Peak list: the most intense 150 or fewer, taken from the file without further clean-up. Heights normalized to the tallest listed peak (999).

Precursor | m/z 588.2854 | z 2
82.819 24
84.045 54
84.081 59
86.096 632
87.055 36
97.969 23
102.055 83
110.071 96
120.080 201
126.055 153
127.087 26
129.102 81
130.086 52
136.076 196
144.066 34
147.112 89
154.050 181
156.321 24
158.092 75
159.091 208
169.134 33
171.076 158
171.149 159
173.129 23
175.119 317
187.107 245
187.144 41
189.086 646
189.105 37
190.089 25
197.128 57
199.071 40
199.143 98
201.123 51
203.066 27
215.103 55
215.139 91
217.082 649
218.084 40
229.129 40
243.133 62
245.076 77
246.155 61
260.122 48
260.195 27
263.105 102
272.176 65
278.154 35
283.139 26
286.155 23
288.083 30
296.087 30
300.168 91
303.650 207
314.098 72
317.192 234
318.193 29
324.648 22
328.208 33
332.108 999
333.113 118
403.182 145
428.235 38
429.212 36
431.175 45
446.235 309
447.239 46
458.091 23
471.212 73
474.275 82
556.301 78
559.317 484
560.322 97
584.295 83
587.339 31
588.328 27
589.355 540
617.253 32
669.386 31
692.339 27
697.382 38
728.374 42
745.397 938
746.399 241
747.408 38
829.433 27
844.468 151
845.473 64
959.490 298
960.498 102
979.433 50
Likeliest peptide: SEDVWLEAAR
How sure: 99%
Molecular formula: C51H78N14O18
Monoisotopic mass: 1174.5619 Da
Share of listed intensity explained: 68%
Cleavages seen: 8 of 9
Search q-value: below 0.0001
Species: Homo sapiens
Order not fixed by the main ion series: S1-E2
Assignments:
332.11,b3
745.40,y6
217.08,b2
189.09,a2
86.10,immonium L/I
559.32,y5
175.12,y1
446.24,y4
959.49,y8
187.11,int(DV-CO)
746.40,y6 isotope
317.19,y3
159.09,immonium W
844.47,y7
403.18,a4
333.11,b3 isotope
960.50,y8 isotope
560.32,y5 isotope
215.14,int(LE-CO)
300.17,y3-NH3
102.06,immonium E
245.08,int(ED)
158.09,y1-NH3
314.10,b3-H2O
845.47,y7 isotope
243.13,int(LE)
246.16,y2
215.10,int(DV)
84.05,immonium E-H2O
447.24,y4 isotope
431.18,b4
728.37,y6-NH3
199.07,b2-H2O
218.08,b2 isotope
229.13,y2-NH3
747.41,y6 2nd isotope
429.21,y4-NH3
617.25,b5
318.19,y3 isotope
190.09,a2 isotope
286.16,int(VW)

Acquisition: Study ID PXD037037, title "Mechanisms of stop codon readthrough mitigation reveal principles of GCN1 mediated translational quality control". The study's record names Caenorhabditis elegans and Homo sapiens. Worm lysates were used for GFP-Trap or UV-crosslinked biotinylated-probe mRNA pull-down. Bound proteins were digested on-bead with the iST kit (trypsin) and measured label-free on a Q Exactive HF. Enzymatic digestion was performed using trypsin. Acquisition: HCD on Q Exactive HF.